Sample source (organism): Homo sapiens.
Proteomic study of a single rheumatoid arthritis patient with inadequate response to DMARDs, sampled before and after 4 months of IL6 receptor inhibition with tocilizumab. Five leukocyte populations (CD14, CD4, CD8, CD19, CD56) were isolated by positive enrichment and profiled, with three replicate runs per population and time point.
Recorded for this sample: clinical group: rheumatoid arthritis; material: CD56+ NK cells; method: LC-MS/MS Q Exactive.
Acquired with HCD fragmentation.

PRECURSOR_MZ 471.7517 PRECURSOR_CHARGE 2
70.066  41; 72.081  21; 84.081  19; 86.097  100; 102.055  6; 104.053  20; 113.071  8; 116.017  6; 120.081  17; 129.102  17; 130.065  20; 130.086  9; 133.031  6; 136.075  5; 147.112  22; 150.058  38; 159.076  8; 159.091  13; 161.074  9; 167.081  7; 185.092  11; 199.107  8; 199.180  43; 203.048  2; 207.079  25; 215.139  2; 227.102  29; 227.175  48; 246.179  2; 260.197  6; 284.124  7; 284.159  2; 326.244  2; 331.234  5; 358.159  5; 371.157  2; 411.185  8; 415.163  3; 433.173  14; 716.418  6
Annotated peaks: 150.058 [y1 +M]; 207.079 [y2 +G]; 433.173 [y4 +PE]; 227.175 [b2 +LL]; 326.244 [b3 +V]; 415.163 [y4-H2O]; 199.180 [a2]; 167.081 [internal-PS-H2O]; 185.092 [internal-PS]; 199.107 [internal-PE-CO]; 227.102 [internal-PE]; 284.124 [internal-PEG]; 284.159 [internal-VPS]; 371.157 [internal-SPEG]; 411.185 [internal-PSPE]; 70.066 [immonium P]; 72.081 [immonium V]; 86.097 [immonium L/I]; 102.055 [immonium E]; 104.053 [immonium M]
Candidate: LLVPSPEGM (prob. 98%)
Calculated monoisotopic mass: 941.4892 Da | Intensity explained: 70% | Bonds covered: 5 of 8 | Source protein: Fermitin family homolog 3 (FERMT3, Q86UX7) | Organism: Homo sapiens | Measured neutral mass: 941.489 Da | Residues whose order the peaks leave open: P4-S5, P6-E7